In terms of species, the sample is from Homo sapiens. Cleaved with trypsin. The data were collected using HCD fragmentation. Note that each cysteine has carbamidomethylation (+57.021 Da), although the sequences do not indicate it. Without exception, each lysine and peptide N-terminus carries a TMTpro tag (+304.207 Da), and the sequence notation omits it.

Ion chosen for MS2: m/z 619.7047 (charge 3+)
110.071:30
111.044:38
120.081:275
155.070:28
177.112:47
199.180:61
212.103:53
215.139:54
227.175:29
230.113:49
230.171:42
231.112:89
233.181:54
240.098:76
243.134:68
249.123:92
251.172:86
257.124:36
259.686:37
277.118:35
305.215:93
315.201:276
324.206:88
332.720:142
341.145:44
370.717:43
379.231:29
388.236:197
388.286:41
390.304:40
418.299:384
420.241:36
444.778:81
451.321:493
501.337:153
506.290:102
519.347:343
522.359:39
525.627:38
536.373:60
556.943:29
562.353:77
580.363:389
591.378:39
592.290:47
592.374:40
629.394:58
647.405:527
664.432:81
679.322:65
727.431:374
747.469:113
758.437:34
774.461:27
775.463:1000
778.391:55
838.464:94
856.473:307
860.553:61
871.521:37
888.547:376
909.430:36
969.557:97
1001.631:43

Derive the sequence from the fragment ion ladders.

At charge 3+, a precursor m/z of 619.7047 gives a neutral mass of 1856.092 Da.

y ladder, read from the C-terminal end, beginning with water plus a proton (19.018):
y1 451.321: +432.303 = K(+304.21)
y2 580.363: +129.042 = E
y3 727.431: +147.068 = F
y4 856.473: +129.042 = E
y5 969.557: +113.084 = L/I
From: last y ion; to: whole peptide (MH+); difference: 887.54 = residues not identified by this step

b series | from N-terminus | start H+ (1.007):
b1 418.299: +417.292 = L/I with the terminal +304.21
b2 519.347: +101.048 = T
b3 647.405: +128.058 = Q
b4 775.463: +128.058 = Q
b5 888.547: +113.084 = L/I
b6 1001.631: +113.084 = L/I

For the matched peptide, LTQQLIEFEK, the calculated mass is 1856.090 Da. Caveat: nothing in these steps tells L from I.

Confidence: 0.99
Annotation: immonium F 120.081; internal LI-CO 199.180; internal TQ-H2O 212.103; internal IE-CO 215.139; internal LI 227.175; internal TQ 230.113; internal IE 243.134; internal EF-CO 249.123; internal QQ 257.124; internal EF 277.118; tag ion 305.215; a1 390.304; b1 418.299; y1 451.321; b2-H2O 501.337; b2 519.347; y2-H2O 562.353; y2 580.363; b3-H2O 629.394; b3 647.405; y3 727.431; a4 747.469; b4-NH3 758.437; b4 775.463; y4-H2O 838.464; y4 856.473; a5 860.553; b5-NH3 871.521; b5 888.547; y5 969.557; b6 1001.631